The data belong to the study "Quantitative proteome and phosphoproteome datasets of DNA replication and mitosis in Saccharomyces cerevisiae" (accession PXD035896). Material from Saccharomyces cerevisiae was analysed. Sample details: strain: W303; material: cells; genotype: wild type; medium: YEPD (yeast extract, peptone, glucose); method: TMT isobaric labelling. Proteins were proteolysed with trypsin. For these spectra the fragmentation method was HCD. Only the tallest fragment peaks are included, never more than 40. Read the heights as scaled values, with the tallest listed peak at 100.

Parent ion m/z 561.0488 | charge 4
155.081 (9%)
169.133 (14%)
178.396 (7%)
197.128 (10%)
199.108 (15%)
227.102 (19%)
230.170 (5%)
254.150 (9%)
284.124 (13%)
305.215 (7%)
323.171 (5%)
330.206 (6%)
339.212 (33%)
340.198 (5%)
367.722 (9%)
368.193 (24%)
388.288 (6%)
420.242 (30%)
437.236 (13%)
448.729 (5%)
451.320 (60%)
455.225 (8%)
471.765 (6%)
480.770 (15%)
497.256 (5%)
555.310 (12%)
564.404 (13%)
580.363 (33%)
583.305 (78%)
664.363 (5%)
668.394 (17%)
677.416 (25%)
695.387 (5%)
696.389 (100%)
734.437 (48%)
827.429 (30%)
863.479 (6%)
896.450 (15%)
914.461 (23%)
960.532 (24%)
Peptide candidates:
1. (+304.21)-DYIMSPVGNPEGPEK(+304.21) 99%
Modified residues: a TMTpro tag on the N-terminus and a TMTpro tag on K15
Molecular formula: C87[13C]14H159N19[15N]4O31S
Theoretical neutral mass: 2240.1644 Da
Mass error: +0.7 ppm
Matched intensity: 90%
Bond coverage: 11 of 14
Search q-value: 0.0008
Species: Saccharomyces cerevisiae
Ion assignments: 451.320 -> y1, 580.363 -> y2, 677.416 -> y3, 339.212 -> y3²⁺, 734.437 -> y4, 367.722 -> y4²⁺, 863.479 -> y5, 960.532 -> y6, 480.770 -> y6²⁺, 664.363 -> y10²⁺, 420.242 -> b1, 583.305 -> b2, 696.389 -> b3, 827.429 -> b4, 914.461 -> b5, 330.206 -> y3-H2O²⁺, 471.765 -> y6-H2O²⁺, 896.450 -> b5-H2O, 555.310 -> a2, 668.394 -> a3, 155.081 -> int GP, 169.133 -> int PV-CO, 197.128 -> int PV, 199.108 -> int PE-CO, 227.102 -> int PE, 254.150 -> int PVG, 284.124 -> int PEG, 368.193 -> int PVGN, 305.215 -> whole tag